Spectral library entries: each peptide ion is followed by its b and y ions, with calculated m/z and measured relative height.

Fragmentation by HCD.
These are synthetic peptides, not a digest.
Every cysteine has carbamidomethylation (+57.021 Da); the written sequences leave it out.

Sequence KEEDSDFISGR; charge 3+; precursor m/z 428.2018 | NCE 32
175.119 14 y1
216.632 2 y4 2+
232.140 10 y2
258.145 2 b2
319.172 100 y3
387.187 3 b3
432.257 44 y4
502.214 8 b4
579.325 11 y5
589.246 5 b5
704.273 34 b6
851.342 16 b7

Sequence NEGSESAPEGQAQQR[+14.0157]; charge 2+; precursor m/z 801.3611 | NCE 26
189.135 2 y1
244.093 7 b2
301.114 3 b3
317.193 2 y2
388.146 4 b4
445.252 3 y3
464.236 5 y8 2+
499.754 1 y9 2+
516.289 5 y4
517.189 5 b5
604.221 4 b6
644.347 2 y5
675.258 11 b7
679.818 5 y13 2+
701.369 7 y6
744.340 2 y14 2+
830.411 2 y7
901.353 2 b9
927.464 100 y8
998.501 15 y9
1085.533 16 y10
1214.576 5 y11
1301.608 2 y12
1358.630 4 y13

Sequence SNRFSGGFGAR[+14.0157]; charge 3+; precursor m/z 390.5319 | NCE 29
179.595 1 b3 2+
189.135 24 y1
202.082 3 b2
232.634 9 y4 2+
260.172 8 y2
317.193 100 y3
358.183 13 b3
464.262 22 y4
484.757 11 y9 2+
505.252 7 b4
521.283 15 y5
541.778 15 y10 2+
578.305 21 y6
592.284 5 b5
649.305 8 b6
665.337 6 y7
706.327 34 b7
812.405 1 y8

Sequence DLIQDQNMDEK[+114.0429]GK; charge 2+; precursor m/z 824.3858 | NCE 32
147.113 5 y1
204.134 27 y2
229.118 100 b2
342.202 27 b3
446.272 49 y3
470.261 4 b4
575.315 29 y4
653.788 6 y10 2+
690.342 36 y5
821.382 37 y6
935.425 49 y7
1063.484 27 y8
1073.457 3 b9
1178.511 83 y9
1306.569 41 y10
1419.653 6 y11

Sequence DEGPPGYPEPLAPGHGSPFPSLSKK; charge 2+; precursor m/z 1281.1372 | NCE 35
147.113 5 y1
245.077 17 b2
275.208 18 y2
302.098 35 b3
362.240 30 y3
399.151 44 b4
475.324 12 y4
496.204 9 b5
553.225 31 b6
562.356 8 y5
659.409 93 y6
669.862 22 y13 2+
705.380 10 y14 2+
716.289 100 b7
806.477 10 y7
810.449 40 y16 2+
813.341 4 b8
903.530 63 y8
923.497 35 y18 2+
942.384 11 b9
990.562 20 y9
1005.028 9 y19 2+
1033.539 4 y20 2+
1047.583 46 y10
1082.065 7 y21 2+
1130.592 50 y22 2+
1152.521 5 b11
1159.102 22 y23 2+
1184.642 18 y11
1223.624 26 y24 2+
1241.664 12 y12
1338.716 99 y13
1409.754 16 y14
1619.890 4 y16

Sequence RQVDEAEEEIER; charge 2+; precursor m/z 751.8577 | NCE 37
175.119 100 y1
285.167 7 b2
304.162 9 y2
350.175 1 b6 2+
384.235 8 b3
414.696 2 b7 2+
417.246 38 y3
479.217 5 b8 2+
499.262 96 b4
543.739 2 b9 2+
546.288 27 y4
628.305 23 b5
664.802 2 b11 2+
675.331 29 y5
699.342 19 b6
804.373 8 y6
828.385 42 b7
875.411 33 y7
957.427 43 b8
1004.453 79 y8
1086.470 68 b9
1119.480 24 y9
1199.554 13 b10
1218.548 24 y10
1328.596 28 b11
1346.607 27 y11

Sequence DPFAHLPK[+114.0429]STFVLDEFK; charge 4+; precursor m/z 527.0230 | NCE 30
147.113 12 y1
213.087 9 b2
294.181 30 y2
326.171 11 y5 2+
360.155 5 b3
375.705 3 y6 2+
423.224 13 y3
431.193 5 b4
443.235 8 y10 3+
510.767 4 b8 2+
538.251 54 y4
554.283 2 b9 2+
568.251 12 b5
604.807 5 b10 2+
651.335 100 y5
664.348 8 y10 2+
678.341 13 b11 2+
681.336 22 b6
712.875 6 y11 2+
727.875 5 b12 2+
750.403 32 y6
778.388 3 b7
897.472 5 y7
1020.526 4 b8
1107.558 3 b9

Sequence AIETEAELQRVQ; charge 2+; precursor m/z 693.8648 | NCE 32
147.076 5 y1
185.128 95 b2
246.145 4 y2
314.171 30 b3
402.246 37 y3
415.219 16 b4
530.305 42 y4
544.261 9 b5
571.296 7 b10 2+
615.298 7 b6
643.389 56 y5
744.341 7 b7
772.431 55 y6
843.468 100 y7
857.425 2 b8
972.511 46 y8
1073.559 70 y9
1141.585 11 b10
1202.601 60 y10
1240.653 5 b11

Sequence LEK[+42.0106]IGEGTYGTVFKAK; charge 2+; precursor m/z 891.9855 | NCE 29
147.113 4 y1
218.150 8 y2
243.134 8 b2
346.245 8 y3
413.239 100 b3
493.313 14 y4
526.324 9 b4
583.345 3 b5
592.382 4 y5
629.327 1 y12 2+
685.869 3 y13 2+
693.429 1 y6
712.388 1 b6
750.451 9 y7
770.922 13 y14 2+
835.443 4 y15 2+
913.514 7 y8
1014.562 5 y9
1071.583 23 y10
1200.626 9 y11
1257.647 61 y12
1370.731 21 y13
1540.837 3 y14

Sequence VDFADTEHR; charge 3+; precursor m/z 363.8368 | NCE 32
175.119 64 y1
215.103 15 b2
271.638 15 y4 2+
312.178 72 y2
329.151 19 y5 2+
364.670 9 y6 2+
438.204 9 y7 2+
441.220 21 y3
542.268 84 y4
657.295 100 y5
728.332 93 y6
875.401 5 y7